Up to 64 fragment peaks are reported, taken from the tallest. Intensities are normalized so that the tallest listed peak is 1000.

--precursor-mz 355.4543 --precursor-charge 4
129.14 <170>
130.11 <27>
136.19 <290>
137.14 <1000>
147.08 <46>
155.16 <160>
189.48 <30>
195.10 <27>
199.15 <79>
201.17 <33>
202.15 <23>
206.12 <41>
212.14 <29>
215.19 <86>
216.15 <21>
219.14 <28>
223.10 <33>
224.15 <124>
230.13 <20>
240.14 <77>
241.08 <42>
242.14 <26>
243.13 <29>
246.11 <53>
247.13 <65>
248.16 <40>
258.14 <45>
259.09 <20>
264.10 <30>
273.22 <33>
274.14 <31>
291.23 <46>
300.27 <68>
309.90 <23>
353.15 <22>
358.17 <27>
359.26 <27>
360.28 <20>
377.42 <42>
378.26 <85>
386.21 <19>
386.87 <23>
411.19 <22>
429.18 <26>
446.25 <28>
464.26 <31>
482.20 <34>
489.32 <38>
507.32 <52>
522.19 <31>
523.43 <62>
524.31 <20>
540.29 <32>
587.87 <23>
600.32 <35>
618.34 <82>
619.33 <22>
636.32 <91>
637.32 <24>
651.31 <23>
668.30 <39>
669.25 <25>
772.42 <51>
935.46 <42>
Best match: LLEQYK[Label:13C(6)15N(2)]EESK[Label:13C(6)15N(2)]K[Label:13C(6)15N(2)]
Match probability: 99%
Formula: C44[13C]18H103N9[15N]6O21
Calculated mass: 1417.7879 Da
Error: +0.1 ppm
Share of listed intensity explained: 53%
Bonds covered: 7 of 10
Species: Homo sapiens
Neutral mass: 1417.788 Da
Residues the ladder does not order: L1-Q4
Labelled peaks:
m/z 137.14: y1-18
m/z 136.19: Imm-Y
m/z 155.16: y1
m/z 636.32: y5
m/z 378.26: y3
m/z 618.34: y5-18
m/z 199.15: a2
m/z 507.32: y4
m/z 772.42: y6
m/z 291.23: y2
m/z 935.46: y7
m/z 489.32: y4-18
m/z 273.22: y2-18
m/z 637.32: y5 M+1
m/z 386.87: y6^2

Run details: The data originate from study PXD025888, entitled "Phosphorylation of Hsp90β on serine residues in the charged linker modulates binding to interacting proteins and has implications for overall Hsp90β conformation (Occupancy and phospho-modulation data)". Sample species: Homo sapiens. Note that the instrument was Orbitrap Fusion. Fragment masses are of low resolution, good to about 0.5 m/z.